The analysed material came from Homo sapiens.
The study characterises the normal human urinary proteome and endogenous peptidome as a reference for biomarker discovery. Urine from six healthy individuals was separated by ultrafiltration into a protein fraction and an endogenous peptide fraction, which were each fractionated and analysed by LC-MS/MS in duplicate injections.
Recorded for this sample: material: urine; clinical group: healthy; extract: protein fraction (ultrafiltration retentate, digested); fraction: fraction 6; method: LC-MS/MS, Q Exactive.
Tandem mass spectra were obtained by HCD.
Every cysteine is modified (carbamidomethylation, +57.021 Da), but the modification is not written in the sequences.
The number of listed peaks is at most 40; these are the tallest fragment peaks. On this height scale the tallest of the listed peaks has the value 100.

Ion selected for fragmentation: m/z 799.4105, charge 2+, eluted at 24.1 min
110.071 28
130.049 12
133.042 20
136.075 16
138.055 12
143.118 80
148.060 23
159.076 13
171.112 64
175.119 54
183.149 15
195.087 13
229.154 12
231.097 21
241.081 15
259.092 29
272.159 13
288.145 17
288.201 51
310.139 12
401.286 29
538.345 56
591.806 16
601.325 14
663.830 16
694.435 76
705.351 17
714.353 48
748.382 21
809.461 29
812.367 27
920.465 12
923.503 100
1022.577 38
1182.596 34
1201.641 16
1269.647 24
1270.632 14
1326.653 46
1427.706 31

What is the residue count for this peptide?
Number of residues: 15.

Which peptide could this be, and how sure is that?
  AVTGSCVNDGVHIIR (prob. 0.99)

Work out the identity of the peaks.
175.119  y1
288.201  y2
401.286  y3
538.345  y4
694.435  y6
809.461  y7
923.503  y8
1022.577  y9
1182.596  y10
591.806  y10 2+
1269.647  y11
1326.653  y12
663.830  y12 2+
1427.706  y13
714.353  y13 2+
171.112  b2
272.159  b3
705.351  y13-H2O 2+
143.118  a2
159.076  int. TG
110.071  immonium H
133.042  immonium C(cam)

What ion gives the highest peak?
Peak m/z 923.503 -> y8: the last 8 residues (NDGVHIIR), charge 1+.